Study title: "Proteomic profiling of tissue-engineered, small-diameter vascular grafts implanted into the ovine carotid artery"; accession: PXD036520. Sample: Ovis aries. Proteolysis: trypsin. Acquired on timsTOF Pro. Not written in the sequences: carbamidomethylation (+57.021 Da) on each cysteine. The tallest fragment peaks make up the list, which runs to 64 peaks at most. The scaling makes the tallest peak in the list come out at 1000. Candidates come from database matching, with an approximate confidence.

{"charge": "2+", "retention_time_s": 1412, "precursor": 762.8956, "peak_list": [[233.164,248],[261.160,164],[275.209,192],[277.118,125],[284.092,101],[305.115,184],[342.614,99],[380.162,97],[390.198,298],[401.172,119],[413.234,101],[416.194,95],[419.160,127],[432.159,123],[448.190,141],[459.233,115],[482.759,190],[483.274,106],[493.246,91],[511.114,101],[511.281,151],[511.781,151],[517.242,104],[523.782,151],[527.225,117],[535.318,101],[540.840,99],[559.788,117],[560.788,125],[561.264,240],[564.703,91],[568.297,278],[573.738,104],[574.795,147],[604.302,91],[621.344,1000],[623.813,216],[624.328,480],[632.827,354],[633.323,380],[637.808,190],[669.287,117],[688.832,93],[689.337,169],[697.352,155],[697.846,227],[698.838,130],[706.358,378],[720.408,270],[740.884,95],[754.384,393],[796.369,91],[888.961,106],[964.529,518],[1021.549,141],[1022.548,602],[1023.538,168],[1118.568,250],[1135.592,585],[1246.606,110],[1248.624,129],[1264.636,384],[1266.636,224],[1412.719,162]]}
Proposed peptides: {"IFENGPFVSCVKK": "99%"}
Mods: only the fixed ones | Elemental formula: C70H109N17O19S | Precursor mass error: -2.6 ppm | Cleavages seen: 8 of 12 | Observed mass: 1523.777 Da | Order not shown by the fragments: P6-F7, S9-V11
Assigned peaks: 621.344 y5; 1135.592 y10; 964.529 y8; 754.384 precursor-NH3++; 1264.636 y11; 633.323 y11++ isotope; 706.358 y12++; 632.827 y11++; 390.198 b3; 568.297 y10++; 720.408 y6; 1118.568 y10-NH3; 233.164 a2; 561.264 b5; 697.846 y12-NH3++; 623.813 y11-H2O++; 275.209 y2; 482.759 y8++; 261.160 b2; 697.352 y12-H2O++; 511.281 y9++; 511.781 y9++ isotope; 1021.549 y9; 277.118 int(FE); 559.788 y10-NH3++; 1246.606 y11-H2O; 416.194 int(NGPF); 604.302 y5-NH3